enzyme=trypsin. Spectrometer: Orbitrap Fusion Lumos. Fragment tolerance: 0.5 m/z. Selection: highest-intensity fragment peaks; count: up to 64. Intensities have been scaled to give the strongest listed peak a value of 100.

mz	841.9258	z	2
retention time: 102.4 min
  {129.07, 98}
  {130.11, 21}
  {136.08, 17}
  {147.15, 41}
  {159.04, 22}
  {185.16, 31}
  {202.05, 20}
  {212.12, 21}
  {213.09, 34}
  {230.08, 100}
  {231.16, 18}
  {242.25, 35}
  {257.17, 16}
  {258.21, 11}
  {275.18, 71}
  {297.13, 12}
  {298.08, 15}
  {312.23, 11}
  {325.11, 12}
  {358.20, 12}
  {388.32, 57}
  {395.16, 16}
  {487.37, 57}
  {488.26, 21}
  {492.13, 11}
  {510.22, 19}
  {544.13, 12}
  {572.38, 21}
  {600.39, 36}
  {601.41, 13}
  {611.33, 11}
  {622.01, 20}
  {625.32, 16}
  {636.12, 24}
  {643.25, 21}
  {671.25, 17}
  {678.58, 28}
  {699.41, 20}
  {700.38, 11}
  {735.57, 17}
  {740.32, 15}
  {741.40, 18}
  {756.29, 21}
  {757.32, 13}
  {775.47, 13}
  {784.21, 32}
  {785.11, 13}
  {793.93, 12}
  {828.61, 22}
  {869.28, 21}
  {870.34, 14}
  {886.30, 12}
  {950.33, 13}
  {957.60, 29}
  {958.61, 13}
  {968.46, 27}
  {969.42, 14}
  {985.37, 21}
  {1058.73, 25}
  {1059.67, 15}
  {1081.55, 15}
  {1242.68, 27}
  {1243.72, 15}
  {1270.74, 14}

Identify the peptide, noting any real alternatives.
DNLS(ph)DTEEVIVIKK
Estimated confidence: 0.99

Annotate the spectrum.
129.07 (y1-H2O); 147.15 (y1); 202.05 (a2); 212.12 (b2-H2O); 213.09 (b2-NH3); 230.08 (b2); 257.17 (y2-H2O); 275.18 (y2); 325.11 (b3-H2O); 388.32 (y3); 487.37 (y4); 488.26 (y4 M+1); 492.13 (b4-H2O); 510.22 (b4); 600.39 (y5); 601.41 (y5 M+1); 622.01 (y11-H3PO4++); 625.32 (b5); 678.58 (y12-H3PO4++); 699.41 (y6); 700.38 (y6 M+1); 735.57 (y13-H3PO4++); 784.21 (y13++); 828.61 (y7); 886.30 (b8-H3PO4); 957.60 (y8); 958.61 (y8 M+1); 985.37 (b9-H3PO4); 1058.73 (y9); 1059.67 (y9 M+1); 1242.68 (y11-H3PO4); 1243.72 (y11-H3PO4 M+1)

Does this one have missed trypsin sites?
Yes: after K13 (1 in all).

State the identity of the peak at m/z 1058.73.
The peak at m/z 1058.73 is assigned to y9, which represents the last 9 residues (TEEVIVIKK), charge 1+.

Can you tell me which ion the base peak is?
At m/z 230.08 the ion is b2, which denotes the first 2 residues (DN), charge 1+.